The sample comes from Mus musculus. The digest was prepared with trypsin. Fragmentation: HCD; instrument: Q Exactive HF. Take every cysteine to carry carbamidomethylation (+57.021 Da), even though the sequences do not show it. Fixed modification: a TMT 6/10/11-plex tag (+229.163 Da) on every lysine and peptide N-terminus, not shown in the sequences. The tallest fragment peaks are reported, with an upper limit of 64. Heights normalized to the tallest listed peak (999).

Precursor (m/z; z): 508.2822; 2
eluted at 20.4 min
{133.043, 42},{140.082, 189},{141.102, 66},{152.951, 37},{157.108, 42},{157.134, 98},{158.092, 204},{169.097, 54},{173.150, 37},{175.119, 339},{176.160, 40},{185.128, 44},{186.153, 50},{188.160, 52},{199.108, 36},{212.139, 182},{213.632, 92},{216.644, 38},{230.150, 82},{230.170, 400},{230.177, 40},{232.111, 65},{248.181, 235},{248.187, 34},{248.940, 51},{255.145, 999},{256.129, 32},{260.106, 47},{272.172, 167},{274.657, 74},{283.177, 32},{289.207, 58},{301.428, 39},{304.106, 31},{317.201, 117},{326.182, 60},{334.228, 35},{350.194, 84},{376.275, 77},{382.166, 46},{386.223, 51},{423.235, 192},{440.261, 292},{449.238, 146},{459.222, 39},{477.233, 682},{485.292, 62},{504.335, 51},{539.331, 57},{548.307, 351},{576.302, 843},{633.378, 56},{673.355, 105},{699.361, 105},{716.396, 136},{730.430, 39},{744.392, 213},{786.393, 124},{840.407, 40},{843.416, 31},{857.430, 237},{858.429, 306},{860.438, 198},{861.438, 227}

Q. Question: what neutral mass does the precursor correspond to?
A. Result 1014.550 Da; calc: (m/z − 1.00728) × 2.

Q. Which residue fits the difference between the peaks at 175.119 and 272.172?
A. Difference 97.053, in line with proline (P) (residue mass 97.053).

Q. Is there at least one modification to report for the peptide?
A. Negative.

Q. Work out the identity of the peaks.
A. y1 +R 175.119 | y2 +P 272.172 | y4 +PA 440.261 | y5 +V 539.331 | y6 +C 699.361 | b1 +S 317.201 | b2 +C 477.233 | b3 +V 576.302 | b4 +P 673.355 | b5 +A 744.392 | y1-H2O 157.108 | y1-NH3 158.092 | y2-NH3 255.145 | y3-NH3 326.182 | y4-NH3 423.235 | b2-H2O 459.222 | a1 289.207 | a2 449.238 | a3 548.307 | a5 716.396 | internal PA-CO 141.102 | internal PA 169.097 | internal CV-CO 232.111 | internal CV 260.106 | Imm-C(cam) 133.043 | tag ion 230.170

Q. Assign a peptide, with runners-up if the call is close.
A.
1. SCVPAPR (near certain)

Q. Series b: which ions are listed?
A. b1, b2, b3, b4 and b5.